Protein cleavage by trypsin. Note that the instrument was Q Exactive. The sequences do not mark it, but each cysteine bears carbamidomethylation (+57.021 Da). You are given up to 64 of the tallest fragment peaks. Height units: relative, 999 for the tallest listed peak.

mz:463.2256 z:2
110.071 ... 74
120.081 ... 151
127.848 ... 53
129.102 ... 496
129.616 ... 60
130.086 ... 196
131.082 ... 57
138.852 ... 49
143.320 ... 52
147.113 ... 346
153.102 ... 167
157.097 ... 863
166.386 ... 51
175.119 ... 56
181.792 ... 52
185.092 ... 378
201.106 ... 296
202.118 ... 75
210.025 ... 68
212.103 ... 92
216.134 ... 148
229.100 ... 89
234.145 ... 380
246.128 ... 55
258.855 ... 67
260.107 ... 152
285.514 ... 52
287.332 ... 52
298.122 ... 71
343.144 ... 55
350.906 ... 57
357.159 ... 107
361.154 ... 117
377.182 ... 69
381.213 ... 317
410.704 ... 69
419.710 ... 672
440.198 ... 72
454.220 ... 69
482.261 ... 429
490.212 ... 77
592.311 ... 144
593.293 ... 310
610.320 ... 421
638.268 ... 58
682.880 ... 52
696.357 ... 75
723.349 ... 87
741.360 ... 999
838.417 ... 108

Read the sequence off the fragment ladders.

The neutral mass calculated from the precursor m/z 463.2256 and charge 2+ is 924.437 Da.

y ions: C-terminus first, starting mass water plus a proton (19.018):
y1 147.113: +128.095 = K
y2 234.145: +87.032 = S
y3 381.213: +147.068 = F
y4 482.261: +101.048 = T
y5 610.320: +128.059 = Q
y6 741.360: +131.040 = M
y7 838.417: +97.057 = P
Spacing between the final y ion and MH+: 87.03 = S

Calculated mass 924.438 Da; matched peptide SPMQTFSK.

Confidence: 99%
Matched peaks: {"y6": 741.360, "a2": 157.097, "y7^2+": 419.710, "y1-H2O": 129.102, "y4": 482.261, "y5": 610.320, "y2": 234.145, "b2": 185.092, "y1": 147.113, "y3": 381.213, "y5-NH3": 593.293, "int PM-CO": 201.106, "y1-NH3": 130.086, "int MQ": 260.107, "immonium F": 120.081, "y2-H2O": 216.134, "y5-H2O": 592.311, "int MQT": 361.154, "y7": 838.417, "int PMQ": 357.159, "int PM": 229.100, "y6-H2O": 723.349, "b3-H2O": 298.122, "precursor-H2O^2+": 454.220, "int QTF": 377.182, "y7-H2O^2+": 410.704, "int MQT-H2O": 343.144}